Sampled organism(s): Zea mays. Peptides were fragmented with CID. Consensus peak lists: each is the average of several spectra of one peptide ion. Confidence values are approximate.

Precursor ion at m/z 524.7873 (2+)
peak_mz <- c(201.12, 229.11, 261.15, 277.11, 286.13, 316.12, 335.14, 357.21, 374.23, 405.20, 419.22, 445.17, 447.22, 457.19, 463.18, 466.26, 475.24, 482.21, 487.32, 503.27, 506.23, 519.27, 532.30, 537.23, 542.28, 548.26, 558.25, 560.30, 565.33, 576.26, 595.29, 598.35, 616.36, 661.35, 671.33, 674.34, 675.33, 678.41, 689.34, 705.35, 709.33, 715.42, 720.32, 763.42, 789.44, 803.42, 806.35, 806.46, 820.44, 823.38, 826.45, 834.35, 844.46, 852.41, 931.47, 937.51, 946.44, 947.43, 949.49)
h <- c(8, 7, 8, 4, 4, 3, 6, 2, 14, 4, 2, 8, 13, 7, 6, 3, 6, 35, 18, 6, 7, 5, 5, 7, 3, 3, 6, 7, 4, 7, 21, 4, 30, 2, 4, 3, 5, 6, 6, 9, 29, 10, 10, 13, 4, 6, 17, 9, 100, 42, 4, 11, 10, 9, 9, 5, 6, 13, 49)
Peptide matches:
#1 VEGFELLNK - 99%
Mods: none | Molecular formula: C48H77N11O15 | Bonds covered: 7 of 8
Peak annotations: {"y2": 261.15, "y3": 374.23, "y4": 487.32, "y5": 616.36, "y6": 763.42, "y7": 820.44, "y8": 949.49, "b2": 229.11, "b3": 286.13, "b6": 675.33, "y3-NH3": 357.21, "y5-H2O": 598.35, "y7-NH3": 803.42, "y8-H2O": 931.47, "a2": 201.12, "internal FE": 277.11, "internal GFEL": 447.22, "internal EGFE": 463.18, "internal FELL": 503.27}